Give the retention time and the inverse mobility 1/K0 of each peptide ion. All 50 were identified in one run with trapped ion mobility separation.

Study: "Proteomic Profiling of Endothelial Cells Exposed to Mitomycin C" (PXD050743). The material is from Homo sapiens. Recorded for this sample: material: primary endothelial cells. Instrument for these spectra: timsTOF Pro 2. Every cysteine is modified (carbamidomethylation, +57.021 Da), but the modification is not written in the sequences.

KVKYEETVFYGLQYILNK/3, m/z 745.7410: 55.0 min, 1/K0 1.001
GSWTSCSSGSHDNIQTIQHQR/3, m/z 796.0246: 13.5 min, 1/K0 0.993
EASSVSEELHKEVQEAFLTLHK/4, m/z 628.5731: 51.1 min, 1/K0 0.873
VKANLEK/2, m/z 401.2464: 6.3 min, 1/K0 0.775
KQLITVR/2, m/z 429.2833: 11.9 min, 1/K0 0.818
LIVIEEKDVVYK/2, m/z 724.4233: 30.1 min, 1/K0 1.064
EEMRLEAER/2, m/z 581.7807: 11.1 min, 1/K0 0.918
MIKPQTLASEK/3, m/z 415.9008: 14.8 min, 1/K0 0.809
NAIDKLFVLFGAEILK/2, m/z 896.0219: 63.2 min, 1/K0 1.134
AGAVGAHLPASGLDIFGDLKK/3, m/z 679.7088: 47.7 min, 1/K0 0.994
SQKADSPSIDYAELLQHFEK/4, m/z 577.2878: 48.4 min, 1/K0 0.878
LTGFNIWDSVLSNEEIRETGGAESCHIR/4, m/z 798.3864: 54.3 min, 1/K0 1.015
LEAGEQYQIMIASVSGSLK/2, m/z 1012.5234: 54.0 min, 1/K0 1.212
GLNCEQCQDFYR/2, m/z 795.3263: 18.5 min, 1/K0 1.028
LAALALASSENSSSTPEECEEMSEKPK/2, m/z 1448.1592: 29.2 min, 1/K0 1.454
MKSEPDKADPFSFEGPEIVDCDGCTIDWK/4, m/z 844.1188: 49.6 min, 1/K0 0.841
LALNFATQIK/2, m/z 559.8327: 40.6 min, 1/K0 0.913
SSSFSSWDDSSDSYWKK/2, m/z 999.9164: 29.6 min, 1/K0 1.171
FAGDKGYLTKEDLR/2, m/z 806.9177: 17.2 min, 1/K0 1.087
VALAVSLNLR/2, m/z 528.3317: 42.5 min, 1/K0 0.875
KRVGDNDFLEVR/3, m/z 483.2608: 18.7 min, 1/K0 0.802
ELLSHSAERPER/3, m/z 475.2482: 8.7 min, 1/K0 0.800
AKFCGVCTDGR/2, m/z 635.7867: 10.3 min, 1/K0 0.954
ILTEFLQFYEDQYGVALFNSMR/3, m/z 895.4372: 63.1 min, 1/K0 1.127
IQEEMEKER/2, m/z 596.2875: 7.2 min, 1/K0 0.945
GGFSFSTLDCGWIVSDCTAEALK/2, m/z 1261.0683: 59.1 min, 1/K0 1.334
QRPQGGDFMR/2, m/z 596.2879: 10.2 min, 1/K0 0.916
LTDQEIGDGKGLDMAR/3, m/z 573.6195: 21.8 min, 1/K0 0.891
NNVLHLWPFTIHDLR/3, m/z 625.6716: 54.0 min, 1/K0 0.900
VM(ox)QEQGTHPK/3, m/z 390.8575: 2.7 min, 1/K0 0.708
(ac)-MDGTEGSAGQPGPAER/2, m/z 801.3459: 14.9 min, 1/K0 1.084
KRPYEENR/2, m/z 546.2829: 2.8 min, 1/K0 0.833
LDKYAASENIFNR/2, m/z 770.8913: 23.5 min, 1/K0 1.049
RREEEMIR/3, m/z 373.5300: 6.8 min, 1/K0 0.742
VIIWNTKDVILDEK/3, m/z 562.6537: 41.9 min, 1/K0 0.868
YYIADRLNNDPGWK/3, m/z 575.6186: 28.0 min, 1/K0 0.848
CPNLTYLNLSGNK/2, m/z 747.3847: 34.5 min, 1/K0 1.042
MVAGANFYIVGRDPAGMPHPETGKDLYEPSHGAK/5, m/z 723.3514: 35.7 min, 1/K0 1.016
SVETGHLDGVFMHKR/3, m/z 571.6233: 18.8 min, 1/K0 0.875
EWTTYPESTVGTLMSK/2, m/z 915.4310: 44.9 min, 1/K0 1.133
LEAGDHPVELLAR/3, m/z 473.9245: 26.4 min, 1/K0 0.811
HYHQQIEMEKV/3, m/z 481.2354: 12.5 min, 1/K0 0.802
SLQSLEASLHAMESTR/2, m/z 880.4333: 43.7 min, 1/K0 1.149
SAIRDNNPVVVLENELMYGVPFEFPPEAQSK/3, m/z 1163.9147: 62.8 min, 1/K0 1.136
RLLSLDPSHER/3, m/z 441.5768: 17.1 min, 1/K0 0.778
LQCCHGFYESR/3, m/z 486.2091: 11.9 min, 1/K0 0.816
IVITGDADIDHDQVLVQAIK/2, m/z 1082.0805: 43.9 min, 1/K0 1.300
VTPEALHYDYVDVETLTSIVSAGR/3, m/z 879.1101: 58.3 min, 1/K0 1.119
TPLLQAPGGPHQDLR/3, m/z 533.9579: 23.4 min, 1/K0 0.861
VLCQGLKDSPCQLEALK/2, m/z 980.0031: 29.6 min, 1/K0 1.219